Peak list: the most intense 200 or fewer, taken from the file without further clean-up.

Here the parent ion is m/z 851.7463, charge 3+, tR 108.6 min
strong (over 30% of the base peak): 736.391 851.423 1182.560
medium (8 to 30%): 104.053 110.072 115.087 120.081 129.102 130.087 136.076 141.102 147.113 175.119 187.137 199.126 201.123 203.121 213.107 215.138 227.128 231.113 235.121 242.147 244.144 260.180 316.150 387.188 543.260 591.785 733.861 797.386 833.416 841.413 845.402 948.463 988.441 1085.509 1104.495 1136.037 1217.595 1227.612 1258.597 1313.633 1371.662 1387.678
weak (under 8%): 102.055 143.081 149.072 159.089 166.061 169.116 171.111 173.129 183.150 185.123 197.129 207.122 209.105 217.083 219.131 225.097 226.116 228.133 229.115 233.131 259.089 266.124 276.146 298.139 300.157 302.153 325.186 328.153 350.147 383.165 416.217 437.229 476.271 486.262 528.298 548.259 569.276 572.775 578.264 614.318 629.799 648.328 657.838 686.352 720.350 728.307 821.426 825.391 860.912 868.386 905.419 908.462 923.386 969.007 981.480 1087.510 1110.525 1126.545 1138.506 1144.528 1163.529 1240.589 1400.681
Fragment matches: 147.113 y1 +K | 476.271 y4 +SEL | 720.350 y6 +DE | 833.416 y7 +I | 948.463 y8 +D | 1085.509 y9 +H | 543.260 y9^2 | 1182.560 y10 +P | 591.785 y10^2 | 648.328 y11^2 +L | 733.861 y13^2 +GN | 728.307 b6 | 988.441 b8 +LF | 1087.510 b9 +V | 1144.528 b10 +G | 572.775 b10^2 | 1258.597 b11 +N | 629.799 b11^2 | 1371.662 b12 +L | 686.352 b12^2 | 860.912 b15^2 +PHD | 129.102 y1-H2O | 130.087 y1-NH3 | 1126.545 b10-H2O | 1240.589 b11-H2O | 908.462 b16-H2O^2 | 1138.506 b20-H2O^2 | 233.131 a2 | 325.186 int. NLP | 350.147 int. PHD | 102.055 immonium E | 110.072 immonium H | 120.081 immonium F | 136.076 immonium Y
Ranked matches:
#1 YPDSHQLFVGNLPHDIDESELK (99%)
PTMs: none
Chemical formula: C114H169N29O38
Calculated monoisotopic mass: 2552.2183 Da
Precursor mass error: -0.5 ppm
Matched intensity: 36%
Cleavages seen: 12 of 21
Protein match: G3BP stress granule assembly factor 2 (G3BP2, A0A8V0XGR2)
Position in protein: 376-397
Neutral mass: 2552.217 Da

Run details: Species of origin: Gallus gallus. enzyme=trypsin. Source instrument: Q Exactive.